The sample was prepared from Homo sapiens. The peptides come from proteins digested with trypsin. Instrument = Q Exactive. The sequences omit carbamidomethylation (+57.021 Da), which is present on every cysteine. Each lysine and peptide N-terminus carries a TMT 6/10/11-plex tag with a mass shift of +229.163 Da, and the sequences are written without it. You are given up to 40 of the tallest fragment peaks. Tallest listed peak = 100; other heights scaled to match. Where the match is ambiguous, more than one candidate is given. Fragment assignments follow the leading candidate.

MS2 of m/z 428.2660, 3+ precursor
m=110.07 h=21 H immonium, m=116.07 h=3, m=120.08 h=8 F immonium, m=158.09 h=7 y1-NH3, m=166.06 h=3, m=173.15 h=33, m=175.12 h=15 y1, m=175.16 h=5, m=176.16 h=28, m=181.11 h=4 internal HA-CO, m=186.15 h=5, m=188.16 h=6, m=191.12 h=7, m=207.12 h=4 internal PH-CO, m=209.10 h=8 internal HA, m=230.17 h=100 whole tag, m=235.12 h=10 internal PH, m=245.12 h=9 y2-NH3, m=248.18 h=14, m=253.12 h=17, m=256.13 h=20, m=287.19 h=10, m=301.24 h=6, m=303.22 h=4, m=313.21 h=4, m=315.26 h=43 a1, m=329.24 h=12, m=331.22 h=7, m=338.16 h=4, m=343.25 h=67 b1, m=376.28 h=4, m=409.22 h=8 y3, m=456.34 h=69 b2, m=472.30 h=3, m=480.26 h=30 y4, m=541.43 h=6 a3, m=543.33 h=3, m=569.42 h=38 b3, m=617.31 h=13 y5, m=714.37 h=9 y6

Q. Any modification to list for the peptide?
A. No modifications to list.

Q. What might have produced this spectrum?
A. LLLPHAFSR 99%